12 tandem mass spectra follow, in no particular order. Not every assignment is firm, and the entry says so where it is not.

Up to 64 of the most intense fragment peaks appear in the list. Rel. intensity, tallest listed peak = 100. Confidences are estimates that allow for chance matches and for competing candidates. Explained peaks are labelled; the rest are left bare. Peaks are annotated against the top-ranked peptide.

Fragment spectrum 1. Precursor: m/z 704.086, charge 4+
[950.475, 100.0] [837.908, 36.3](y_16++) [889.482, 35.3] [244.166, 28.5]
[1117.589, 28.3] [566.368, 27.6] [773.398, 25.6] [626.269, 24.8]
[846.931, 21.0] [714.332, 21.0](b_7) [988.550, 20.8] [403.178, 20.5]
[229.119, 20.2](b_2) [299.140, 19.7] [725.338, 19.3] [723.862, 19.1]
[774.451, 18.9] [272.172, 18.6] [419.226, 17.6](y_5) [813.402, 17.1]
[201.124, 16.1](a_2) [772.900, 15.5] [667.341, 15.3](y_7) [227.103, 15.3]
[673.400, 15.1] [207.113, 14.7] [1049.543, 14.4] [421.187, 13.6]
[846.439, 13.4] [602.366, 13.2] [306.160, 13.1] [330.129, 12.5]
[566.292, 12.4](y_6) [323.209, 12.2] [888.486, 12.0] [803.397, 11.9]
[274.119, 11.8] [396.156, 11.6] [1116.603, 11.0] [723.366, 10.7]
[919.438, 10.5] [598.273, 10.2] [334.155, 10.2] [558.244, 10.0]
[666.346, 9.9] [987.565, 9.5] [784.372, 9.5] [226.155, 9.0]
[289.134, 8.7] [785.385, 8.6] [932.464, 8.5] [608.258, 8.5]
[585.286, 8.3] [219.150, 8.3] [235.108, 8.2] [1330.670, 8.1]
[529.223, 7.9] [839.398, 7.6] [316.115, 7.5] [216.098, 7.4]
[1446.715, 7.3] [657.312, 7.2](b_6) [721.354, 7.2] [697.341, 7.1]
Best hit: VEAEDLGIYFC[+57.0215]SQTTHVPPTFGGGTK picked at isotope +2
Reliability: 80%
Alternatives: VEAEDLGIYFC[+57.0215]SQ[+0.9840]TTHVPPTFGGGTK picked at isotope +1 10%
Deamidation and a 13C precursor both add about 1 Da.

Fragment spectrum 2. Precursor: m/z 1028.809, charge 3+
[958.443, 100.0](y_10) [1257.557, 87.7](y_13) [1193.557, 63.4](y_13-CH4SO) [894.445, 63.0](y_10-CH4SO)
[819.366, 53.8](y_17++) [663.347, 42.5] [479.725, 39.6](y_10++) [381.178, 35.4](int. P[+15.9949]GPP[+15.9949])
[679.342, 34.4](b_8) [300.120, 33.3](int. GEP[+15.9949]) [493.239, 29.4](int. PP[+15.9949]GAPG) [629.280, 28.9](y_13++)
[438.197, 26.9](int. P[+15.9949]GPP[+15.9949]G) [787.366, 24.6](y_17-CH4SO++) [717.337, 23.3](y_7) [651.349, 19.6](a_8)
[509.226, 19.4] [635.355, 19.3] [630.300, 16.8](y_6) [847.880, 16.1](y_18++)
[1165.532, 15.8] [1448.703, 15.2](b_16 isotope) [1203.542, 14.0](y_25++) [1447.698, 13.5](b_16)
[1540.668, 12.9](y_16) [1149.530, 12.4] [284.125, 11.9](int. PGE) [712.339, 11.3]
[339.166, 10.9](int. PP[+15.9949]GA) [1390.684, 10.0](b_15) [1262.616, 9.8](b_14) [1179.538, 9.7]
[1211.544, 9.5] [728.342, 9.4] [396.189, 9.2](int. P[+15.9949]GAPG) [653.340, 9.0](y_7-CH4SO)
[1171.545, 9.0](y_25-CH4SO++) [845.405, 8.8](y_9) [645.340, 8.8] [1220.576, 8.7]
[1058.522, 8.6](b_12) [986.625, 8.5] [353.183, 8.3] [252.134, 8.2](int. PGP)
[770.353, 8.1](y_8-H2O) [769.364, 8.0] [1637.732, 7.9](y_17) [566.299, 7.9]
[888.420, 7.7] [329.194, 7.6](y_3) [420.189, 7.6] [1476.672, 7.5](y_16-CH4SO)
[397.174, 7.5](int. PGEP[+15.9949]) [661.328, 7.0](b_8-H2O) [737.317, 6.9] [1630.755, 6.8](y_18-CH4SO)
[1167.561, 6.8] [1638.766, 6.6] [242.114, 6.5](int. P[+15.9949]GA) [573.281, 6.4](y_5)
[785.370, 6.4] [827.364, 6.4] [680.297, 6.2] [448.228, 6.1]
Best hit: GLP[+15.9949]GPP[+15.9949]GAPGPQGFQGPPGEP[+15.9949]GEP[+15.9949]GASGPM[+15.9949]GPR
Reliability: 20%
Alternatives: GLP[+15.9949]GPPGAP[+15.9949]GPQGFQGPPGEP[+15.9949]GEP[+15.9949]GASGPM[+15.9949]GPR 15%; anything else 65%
These differ only in where the modification sits.

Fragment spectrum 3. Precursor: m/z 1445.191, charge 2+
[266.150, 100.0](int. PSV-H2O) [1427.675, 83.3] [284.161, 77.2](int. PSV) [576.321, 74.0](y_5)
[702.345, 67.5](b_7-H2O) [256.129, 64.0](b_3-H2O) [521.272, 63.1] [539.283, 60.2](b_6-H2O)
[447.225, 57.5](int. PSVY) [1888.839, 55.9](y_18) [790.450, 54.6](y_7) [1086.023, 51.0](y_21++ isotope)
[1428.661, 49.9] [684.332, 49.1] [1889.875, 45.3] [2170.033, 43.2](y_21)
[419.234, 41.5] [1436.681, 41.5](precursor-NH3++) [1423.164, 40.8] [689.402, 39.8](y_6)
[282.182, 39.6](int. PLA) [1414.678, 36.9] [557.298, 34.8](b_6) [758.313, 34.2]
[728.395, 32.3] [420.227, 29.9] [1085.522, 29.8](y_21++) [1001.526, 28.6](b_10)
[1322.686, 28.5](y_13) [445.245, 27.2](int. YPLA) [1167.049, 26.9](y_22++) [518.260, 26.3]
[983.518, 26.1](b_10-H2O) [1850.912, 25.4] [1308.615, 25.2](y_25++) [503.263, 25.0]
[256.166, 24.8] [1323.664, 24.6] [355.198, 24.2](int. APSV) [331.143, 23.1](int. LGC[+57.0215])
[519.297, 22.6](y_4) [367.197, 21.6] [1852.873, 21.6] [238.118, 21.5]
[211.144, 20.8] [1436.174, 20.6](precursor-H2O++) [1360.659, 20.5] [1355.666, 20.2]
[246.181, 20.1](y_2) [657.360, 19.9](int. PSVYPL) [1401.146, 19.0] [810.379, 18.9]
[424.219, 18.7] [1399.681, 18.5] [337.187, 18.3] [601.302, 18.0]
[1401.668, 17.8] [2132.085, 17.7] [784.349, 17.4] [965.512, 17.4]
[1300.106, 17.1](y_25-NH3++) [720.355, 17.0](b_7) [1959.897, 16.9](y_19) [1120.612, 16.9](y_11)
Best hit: TTAPSVYPLAPVC[+57.0215]GDTTGSSVTLGC[+57.0215]LVK + a potassium ion in place of a proton (+37.956 Da) (site open)
Reliability: 40%
Alternatives: anything else 60%

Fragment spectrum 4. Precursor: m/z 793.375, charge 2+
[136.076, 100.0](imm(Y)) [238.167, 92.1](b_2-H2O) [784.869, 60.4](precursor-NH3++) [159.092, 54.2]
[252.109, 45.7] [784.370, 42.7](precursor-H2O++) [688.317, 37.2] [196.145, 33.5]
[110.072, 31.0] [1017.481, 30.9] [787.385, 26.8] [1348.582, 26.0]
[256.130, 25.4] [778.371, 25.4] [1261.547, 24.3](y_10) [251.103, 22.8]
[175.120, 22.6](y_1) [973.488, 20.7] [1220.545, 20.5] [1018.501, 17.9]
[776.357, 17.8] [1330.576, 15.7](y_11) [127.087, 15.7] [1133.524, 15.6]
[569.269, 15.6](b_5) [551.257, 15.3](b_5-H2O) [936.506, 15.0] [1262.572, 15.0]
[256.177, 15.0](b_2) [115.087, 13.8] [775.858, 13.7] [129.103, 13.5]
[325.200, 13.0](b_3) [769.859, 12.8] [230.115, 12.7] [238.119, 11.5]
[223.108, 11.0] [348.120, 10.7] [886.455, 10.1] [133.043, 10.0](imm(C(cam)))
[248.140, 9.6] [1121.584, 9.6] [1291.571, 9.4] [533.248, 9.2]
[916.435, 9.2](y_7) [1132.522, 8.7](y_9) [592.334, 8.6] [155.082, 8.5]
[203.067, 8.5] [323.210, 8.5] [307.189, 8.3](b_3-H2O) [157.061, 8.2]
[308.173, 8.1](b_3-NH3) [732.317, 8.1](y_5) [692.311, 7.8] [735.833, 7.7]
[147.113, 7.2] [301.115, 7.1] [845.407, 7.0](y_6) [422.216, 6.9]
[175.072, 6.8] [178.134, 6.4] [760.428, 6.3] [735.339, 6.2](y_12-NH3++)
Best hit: VRS[-18.0106]EDTALYYC[+57.0215]AR
Reliability: 80%
Alternatives: anything else 20%

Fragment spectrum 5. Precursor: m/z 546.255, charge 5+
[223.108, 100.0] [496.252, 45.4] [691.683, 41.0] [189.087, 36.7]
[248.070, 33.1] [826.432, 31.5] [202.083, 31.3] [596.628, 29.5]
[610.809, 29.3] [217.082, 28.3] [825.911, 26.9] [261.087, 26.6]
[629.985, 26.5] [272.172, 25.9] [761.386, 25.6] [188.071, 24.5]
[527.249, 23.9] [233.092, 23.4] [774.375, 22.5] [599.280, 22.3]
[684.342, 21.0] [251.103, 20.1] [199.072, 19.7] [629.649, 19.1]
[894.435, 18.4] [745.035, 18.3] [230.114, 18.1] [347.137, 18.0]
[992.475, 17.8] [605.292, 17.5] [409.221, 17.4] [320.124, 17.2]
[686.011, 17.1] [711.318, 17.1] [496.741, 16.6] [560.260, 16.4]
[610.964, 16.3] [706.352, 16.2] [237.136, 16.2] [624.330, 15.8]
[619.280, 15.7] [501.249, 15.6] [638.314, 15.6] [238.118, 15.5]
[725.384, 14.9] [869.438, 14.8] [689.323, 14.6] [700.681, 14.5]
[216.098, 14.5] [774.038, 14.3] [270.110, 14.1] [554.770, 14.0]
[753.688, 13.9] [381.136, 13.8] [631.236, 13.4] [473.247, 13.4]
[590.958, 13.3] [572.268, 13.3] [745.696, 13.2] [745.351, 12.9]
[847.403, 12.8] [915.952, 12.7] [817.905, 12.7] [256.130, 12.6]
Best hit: unidentified

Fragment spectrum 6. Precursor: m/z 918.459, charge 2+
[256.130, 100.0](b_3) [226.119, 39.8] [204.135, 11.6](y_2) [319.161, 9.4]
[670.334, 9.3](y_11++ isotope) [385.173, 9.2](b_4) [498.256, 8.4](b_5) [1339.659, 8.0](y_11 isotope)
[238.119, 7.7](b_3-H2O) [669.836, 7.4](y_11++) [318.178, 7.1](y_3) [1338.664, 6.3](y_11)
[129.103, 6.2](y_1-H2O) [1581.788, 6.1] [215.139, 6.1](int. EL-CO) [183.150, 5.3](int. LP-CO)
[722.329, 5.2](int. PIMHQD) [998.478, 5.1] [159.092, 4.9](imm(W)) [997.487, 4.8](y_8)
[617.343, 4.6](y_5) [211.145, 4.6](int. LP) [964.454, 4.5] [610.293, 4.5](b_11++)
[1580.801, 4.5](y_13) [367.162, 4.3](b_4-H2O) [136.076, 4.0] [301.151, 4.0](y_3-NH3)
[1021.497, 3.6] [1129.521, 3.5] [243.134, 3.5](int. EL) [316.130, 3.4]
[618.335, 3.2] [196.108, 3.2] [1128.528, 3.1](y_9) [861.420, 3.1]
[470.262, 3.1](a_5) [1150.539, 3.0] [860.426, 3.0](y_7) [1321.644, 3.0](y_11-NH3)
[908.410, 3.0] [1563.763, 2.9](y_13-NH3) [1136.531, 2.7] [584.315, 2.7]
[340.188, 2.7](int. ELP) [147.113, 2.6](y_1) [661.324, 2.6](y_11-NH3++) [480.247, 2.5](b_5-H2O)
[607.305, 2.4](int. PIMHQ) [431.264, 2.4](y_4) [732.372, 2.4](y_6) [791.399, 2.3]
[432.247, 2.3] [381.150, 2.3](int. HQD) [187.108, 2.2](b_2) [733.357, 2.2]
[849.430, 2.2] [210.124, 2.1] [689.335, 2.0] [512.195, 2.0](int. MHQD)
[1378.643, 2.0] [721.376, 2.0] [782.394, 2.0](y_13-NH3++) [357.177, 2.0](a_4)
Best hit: SVS[-18.0106]ELPIMHQDWLNGK
Reliability: 75%
Alternatives: S[-18.0106]VSELPIMHQDWLNGK 15%
These differ only in where the modification sits.

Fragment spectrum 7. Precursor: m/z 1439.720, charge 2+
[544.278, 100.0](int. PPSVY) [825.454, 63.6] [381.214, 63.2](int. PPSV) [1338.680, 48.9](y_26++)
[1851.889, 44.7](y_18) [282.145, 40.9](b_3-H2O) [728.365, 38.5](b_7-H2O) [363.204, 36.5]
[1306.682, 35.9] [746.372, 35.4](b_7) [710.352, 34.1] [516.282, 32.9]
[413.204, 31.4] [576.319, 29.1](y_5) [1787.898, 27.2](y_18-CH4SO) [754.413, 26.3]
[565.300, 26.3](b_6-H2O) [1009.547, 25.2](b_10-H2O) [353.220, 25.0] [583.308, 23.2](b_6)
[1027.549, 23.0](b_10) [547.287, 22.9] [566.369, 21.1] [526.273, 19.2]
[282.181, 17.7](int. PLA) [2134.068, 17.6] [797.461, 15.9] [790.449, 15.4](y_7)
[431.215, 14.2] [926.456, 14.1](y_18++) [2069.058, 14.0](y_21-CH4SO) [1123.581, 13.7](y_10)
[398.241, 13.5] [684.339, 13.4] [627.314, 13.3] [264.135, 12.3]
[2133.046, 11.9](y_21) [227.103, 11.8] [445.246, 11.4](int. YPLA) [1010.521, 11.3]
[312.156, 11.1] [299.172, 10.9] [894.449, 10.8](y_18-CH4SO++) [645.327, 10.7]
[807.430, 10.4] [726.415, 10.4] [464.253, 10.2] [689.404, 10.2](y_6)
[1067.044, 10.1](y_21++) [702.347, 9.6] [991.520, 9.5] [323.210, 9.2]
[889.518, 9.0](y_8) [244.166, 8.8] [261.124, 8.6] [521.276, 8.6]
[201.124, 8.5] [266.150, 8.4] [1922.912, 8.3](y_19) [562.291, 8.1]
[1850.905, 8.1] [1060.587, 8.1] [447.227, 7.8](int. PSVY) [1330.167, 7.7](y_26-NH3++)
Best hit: TTPPSVYPLAPGSAAQ[+0.9840]TN[+0.9840]SM[+15.9949]VTLGC[+57.0215]LVK
Reliability: 75%
Alternatives: anything else 25%

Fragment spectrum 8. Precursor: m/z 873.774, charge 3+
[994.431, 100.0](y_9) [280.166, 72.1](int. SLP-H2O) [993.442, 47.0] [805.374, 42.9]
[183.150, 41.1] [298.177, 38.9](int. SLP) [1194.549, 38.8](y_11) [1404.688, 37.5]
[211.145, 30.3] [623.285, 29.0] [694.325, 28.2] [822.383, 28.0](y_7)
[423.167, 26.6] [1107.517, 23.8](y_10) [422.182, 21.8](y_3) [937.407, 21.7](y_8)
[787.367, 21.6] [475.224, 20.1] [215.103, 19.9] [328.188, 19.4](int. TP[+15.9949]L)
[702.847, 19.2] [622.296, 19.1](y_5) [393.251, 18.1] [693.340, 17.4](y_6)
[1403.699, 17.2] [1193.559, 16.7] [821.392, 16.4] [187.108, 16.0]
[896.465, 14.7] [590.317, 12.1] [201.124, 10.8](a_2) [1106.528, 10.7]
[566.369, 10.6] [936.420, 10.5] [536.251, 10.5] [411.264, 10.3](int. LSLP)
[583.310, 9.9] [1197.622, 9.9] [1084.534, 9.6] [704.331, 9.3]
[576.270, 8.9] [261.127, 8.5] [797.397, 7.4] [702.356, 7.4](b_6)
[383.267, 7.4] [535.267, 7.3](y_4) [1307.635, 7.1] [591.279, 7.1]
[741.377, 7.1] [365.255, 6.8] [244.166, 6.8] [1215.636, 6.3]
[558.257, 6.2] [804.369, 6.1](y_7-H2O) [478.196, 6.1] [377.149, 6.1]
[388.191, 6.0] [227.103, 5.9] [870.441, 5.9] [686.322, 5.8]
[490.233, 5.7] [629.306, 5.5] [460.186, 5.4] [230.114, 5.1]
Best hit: DILMTQTP[+15.9949]LSLPVSLGDQ[+0.9840]ASISC[+57.0215]R
Reliability: 30%
Alternatives: DILM[+15.9949]TQTPLSLPVSLGDQ[+0.9840]ASISC[+57.0215]R 30%; DILMTQTPLSLP[+15.9949]VSLGDQ[+0.9840]ASISC[+57.0215]R 25%; anything else 15%
These differ only in where the modification sits.

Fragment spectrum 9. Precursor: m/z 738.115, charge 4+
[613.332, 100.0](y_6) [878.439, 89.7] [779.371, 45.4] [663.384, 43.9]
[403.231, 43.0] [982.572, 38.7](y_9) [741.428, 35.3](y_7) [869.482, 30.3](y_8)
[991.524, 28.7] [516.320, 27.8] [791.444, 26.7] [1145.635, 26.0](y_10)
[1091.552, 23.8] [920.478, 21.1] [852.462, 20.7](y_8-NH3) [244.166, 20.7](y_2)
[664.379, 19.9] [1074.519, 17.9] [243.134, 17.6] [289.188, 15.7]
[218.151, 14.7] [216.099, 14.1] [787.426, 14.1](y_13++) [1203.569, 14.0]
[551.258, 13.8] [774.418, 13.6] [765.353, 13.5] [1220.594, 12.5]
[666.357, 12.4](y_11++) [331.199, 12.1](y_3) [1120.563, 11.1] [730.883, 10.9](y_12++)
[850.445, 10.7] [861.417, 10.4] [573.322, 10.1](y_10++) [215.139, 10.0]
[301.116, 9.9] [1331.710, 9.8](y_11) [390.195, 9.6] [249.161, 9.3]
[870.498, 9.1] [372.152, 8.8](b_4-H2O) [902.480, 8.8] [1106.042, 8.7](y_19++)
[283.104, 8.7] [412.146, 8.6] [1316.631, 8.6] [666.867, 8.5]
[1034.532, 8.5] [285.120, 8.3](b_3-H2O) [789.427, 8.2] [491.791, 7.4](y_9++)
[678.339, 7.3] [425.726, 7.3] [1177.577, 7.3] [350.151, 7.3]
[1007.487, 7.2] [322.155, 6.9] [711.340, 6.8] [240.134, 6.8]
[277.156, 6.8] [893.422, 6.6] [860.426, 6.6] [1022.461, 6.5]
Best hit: SSQSIVHSN[+0.9840]GNTYLEWYLQKPGQSPK
Reliability: 70%
Alternatives: SSQSIVHSNGN[+0.9840]TYLEWYLQKPGQSPK 15%; anything else 15%
These differ only in where the modification sits.

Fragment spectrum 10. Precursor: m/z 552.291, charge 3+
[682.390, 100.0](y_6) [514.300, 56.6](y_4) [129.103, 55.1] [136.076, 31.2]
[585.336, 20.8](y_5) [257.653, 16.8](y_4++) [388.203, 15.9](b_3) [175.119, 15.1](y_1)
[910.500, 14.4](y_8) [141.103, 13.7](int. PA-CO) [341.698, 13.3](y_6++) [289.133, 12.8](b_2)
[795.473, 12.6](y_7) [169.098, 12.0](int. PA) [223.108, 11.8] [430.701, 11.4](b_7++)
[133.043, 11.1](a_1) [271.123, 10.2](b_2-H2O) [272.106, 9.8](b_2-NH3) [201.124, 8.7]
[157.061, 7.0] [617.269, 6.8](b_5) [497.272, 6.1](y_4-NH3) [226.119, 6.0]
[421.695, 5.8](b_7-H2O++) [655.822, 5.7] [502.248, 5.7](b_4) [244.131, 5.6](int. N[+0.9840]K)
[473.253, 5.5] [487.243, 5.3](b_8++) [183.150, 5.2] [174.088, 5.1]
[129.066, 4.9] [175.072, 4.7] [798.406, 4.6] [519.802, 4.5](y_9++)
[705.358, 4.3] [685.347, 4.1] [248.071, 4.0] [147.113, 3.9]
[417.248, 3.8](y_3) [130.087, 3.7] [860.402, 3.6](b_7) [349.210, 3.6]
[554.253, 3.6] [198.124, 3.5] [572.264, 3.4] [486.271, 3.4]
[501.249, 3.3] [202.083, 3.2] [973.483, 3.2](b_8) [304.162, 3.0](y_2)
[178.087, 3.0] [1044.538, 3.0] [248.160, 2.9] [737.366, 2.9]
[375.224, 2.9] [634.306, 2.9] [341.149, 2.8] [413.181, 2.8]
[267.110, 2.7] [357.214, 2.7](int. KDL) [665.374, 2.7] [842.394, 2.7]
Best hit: C[+57.0215]KVNN[+0.9840]KDLPAPIER
Reliability: 95%
Alternatives: C[+57.0215]KVN[+0.9840]NKDLPAPIER 5%
These differ only in where the modification sits.
Modifications: carbamidomethylation on C1 and deamidation on N5

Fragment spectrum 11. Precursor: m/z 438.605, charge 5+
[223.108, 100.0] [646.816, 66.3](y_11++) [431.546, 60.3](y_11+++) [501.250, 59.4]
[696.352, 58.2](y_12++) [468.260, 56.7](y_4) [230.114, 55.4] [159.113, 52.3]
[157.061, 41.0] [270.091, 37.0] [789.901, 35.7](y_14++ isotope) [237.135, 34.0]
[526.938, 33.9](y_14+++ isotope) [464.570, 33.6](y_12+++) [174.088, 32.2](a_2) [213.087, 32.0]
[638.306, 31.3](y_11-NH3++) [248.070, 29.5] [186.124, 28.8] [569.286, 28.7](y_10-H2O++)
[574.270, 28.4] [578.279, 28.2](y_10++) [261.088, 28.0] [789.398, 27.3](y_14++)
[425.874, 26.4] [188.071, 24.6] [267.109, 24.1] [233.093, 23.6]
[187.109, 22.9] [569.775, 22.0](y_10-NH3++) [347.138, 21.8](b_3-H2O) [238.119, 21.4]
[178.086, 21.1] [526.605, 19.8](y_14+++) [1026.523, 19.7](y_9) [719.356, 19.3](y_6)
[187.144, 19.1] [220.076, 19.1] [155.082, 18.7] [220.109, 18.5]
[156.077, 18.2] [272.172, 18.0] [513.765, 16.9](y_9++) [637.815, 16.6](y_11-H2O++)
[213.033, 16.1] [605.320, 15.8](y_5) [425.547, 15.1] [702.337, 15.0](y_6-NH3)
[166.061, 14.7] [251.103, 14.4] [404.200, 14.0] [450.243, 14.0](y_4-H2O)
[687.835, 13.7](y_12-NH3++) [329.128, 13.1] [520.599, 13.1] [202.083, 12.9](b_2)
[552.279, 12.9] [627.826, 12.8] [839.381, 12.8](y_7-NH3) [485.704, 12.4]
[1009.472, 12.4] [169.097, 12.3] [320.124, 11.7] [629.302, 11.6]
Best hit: NSYSC[+57.0215]SVVHEGLHNHHT[-18.0106]TK
Reliability: 45%
Alternatives: NSYSC[+57.0215]SVVHEGLHNHHTT[-18.0106]K 45%; anything else 10%
These differ only in where the modification sits.

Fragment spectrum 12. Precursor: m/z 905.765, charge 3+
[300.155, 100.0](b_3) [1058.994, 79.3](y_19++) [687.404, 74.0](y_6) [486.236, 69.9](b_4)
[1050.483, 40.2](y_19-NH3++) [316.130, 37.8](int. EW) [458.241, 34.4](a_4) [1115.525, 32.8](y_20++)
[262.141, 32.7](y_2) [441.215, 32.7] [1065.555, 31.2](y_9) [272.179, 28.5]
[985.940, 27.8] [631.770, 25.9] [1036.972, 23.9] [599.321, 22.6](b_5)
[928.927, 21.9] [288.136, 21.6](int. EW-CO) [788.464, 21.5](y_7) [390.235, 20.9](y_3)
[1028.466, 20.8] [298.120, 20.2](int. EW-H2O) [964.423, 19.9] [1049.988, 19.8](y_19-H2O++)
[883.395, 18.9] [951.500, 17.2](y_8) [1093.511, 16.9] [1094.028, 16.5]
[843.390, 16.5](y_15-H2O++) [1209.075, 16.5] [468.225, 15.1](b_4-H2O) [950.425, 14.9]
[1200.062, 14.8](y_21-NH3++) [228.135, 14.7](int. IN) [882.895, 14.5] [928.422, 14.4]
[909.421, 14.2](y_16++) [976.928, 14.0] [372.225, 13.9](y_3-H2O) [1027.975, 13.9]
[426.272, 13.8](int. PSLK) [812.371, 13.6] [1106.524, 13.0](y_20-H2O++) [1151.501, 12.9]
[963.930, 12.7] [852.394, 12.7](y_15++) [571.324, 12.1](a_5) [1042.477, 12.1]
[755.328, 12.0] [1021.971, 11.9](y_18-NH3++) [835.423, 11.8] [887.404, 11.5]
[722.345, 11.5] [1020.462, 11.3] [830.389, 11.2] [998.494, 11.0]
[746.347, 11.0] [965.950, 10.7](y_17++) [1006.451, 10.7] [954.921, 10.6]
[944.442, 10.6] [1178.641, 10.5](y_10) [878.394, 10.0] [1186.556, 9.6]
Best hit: GLEWIGEINPDSSTINYTPSLKDK with a calcium ion in place of two protons (+37.947 Da); the site is not settled
Reliability: 90%
Alternatives: none

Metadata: Proteins were subjected to digestion with trypsin. Fragmentation by HCD; spectra measured on Q Exactive HF.